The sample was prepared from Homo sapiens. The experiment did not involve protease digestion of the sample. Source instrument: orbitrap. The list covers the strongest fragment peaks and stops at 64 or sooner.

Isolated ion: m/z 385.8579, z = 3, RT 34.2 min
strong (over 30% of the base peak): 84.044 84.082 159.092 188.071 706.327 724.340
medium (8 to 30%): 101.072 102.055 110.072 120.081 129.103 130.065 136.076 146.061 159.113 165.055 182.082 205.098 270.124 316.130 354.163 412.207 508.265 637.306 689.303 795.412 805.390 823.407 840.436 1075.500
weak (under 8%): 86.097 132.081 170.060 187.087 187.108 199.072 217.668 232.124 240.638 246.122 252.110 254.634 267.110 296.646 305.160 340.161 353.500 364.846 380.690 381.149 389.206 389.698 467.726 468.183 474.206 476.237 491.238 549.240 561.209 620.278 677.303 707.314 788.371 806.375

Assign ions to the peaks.
84.044: imm. E-H2O
84.082: imm. K-NH3
101.072: imm. Q
102.055: imm. E
110.072: imm. H
159.092: imm. W
187.087: y1-H2O
205.098: y1
246.122: b4-NH3 2+
254.634: b4 2+
316.130: y2-NH3
354.163: b6-NH3 2+
412.207: b7 2+
467.726: b8-NH3 2+
468.183: int NHES
476.237: b8 2+
491.238: b4-NH3
508.265: b4
620.278: b5-NH3
637.306: b5
706.327: b6-H2O
707.314: b6-NH3
724.340: b6
795.412: a7
805.390: b7-H2O
806.375: b7-NH3
823.407: b7

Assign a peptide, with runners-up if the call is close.
KQNHESVQW (prob. 99%)